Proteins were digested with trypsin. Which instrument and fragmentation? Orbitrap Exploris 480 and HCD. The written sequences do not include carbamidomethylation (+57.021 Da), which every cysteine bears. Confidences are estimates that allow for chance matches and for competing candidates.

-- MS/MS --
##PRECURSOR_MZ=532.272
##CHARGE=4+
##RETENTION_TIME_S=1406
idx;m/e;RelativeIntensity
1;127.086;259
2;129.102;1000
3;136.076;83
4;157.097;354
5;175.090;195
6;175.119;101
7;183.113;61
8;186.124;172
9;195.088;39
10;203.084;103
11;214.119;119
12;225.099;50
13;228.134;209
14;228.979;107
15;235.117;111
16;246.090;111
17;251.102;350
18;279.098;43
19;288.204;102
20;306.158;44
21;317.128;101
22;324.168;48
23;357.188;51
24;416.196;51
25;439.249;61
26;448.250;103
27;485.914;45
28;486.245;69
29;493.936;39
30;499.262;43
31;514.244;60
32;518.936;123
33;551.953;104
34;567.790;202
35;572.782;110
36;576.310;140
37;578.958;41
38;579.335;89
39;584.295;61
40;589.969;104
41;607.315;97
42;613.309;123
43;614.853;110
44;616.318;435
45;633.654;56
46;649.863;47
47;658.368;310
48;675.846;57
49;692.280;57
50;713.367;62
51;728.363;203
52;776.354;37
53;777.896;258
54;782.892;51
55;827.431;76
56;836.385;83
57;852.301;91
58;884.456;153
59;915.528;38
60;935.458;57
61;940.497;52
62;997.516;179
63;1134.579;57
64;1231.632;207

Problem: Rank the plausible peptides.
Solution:
#1 GVAMNVVSHPHGGGLHQSVSR - 0.99

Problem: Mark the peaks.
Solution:
mz,ion
129.102,a2
157.097,b2
175.090,AM-CO internal
175.119,y1
186.124,NV-CO internal
195.088,HG internal
203.084,AM internal
214.119,NV internal
225.099,SH internal
228.134,b3
235.117,HP internal
246.090,MN internal
306.158,VSH-H2O internal
317.128,AMN internal
324.168,VSH internal
357.188,y6^2
416.196,VAMN internal
448.250,y4
485.914,y14^3
486.245,y14^3 iso1
499.262,y10^2
518.936,y15^3
551.953,y16^3
567.790,y11^2
576.310,y5
589.969,y17^3
607.315,y12-H2O^2
616.318,y12^2
633.654,y18^3
675.846,y13-H2O^2
713.367,y6
728.363,y14^2
777.896,y15^2
827.431,y16^2
884.456,y17^2
940.497,y9
997.516,y10
1134.579,y11
1231.632,y12

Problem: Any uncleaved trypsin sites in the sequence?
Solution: The peptide contains none.

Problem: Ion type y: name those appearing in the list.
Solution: y1, y4, y5, y6, y9, y10, y11, y12, y14, y15, y16, y17 and y18.

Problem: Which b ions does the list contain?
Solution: b2 and b3.